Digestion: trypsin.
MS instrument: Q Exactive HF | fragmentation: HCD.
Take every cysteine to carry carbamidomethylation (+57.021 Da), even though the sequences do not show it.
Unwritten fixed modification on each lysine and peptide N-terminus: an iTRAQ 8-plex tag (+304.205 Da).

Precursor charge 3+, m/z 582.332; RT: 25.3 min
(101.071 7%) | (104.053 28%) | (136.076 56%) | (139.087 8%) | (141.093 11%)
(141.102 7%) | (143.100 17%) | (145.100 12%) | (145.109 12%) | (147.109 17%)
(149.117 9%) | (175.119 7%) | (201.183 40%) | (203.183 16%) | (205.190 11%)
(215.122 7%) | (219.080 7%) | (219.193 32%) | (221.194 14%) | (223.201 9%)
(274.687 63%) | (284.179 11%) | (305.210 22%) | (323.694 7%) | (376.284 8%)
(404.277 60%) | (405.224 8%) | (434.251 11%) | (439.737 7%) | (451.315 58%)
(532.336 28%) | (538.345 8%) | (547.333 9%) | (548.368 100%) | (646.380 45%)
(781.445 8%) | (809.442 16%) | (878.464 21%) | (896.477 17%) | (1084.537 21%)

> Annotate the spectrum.
m/z 451.315: y1 +K
m/z 548.368: y2 +P
m/z 274.687: y2^2
m/z 405.224: y8^3
m/z 404.277: b1 +V
m/z 532.336: b2 +Q
m/z 646.380: b3 +N
m/z 809.442: b4 +Y
m/z 896.477: b5 +S
m/z 1084.537: b7 +MG
m/z 878.464: b5-H2O
m/z 376.284: a1
m/z 781.445: a4
m/z 219.080: internal SM
m/z 101.071: Imm-Q
m/z 104.053: Imm-M
m/z 136.076: Imm-Y
m/z 305.210: whole tag

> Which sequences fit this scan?
VQNYSMGLPK (near certain)